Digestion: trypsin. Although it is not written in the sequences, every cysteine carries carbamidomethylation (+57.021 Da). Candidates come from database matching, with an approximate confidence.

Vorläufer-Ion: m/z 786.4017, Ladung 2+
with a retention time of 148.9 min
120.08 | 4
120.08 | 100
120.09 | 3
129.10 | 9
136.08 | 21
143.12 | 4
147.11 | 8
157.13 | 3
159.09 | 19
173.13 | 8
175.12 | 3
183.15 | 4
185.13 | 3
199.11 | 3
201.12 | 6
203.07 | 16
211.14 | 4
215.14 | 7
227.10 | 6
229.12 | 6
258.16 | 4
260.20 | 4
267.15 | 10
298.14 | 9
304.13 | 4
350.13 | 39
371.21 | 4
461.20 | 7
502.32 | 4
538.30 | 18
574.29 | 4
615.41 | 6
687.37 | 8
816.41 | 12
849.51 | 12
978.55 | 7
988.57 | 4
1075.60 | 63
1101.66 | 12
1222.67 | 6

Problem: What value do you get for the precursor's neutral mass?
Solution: 1570.789 Da [(m/z − 1.00728) × 2].

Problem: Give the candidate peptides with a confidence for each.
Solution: SDFFPEAYLLELK - very high, 99%

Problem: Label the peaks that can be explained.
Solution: {"y1": 147.11, "y2": 260.20, "y4": 502.32, "y5": 615.41, "y7": 849.51, "y8": 978.55, "y9": 1075.60, "y9++": 538.30, "y10": 1222.67, "b2": 203.07, "b3": 350.13, "y1-H2O": 129.10, "int. PE-CO": 199.11, "int. PE": 227.10, "int. PEA": 298.14, "int. PEAY": 461.20, "int. PEAYL": 574.29, "int. PEAYLL": 687.37, "imm. F": 120.08, "imm. Y": 136.08}

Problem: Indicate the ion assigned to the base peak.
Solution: Peak m/z 120.08 -> imm. F: the immonium ion of phenylalanine.

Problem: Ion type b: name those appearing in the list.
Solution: b2 and b3.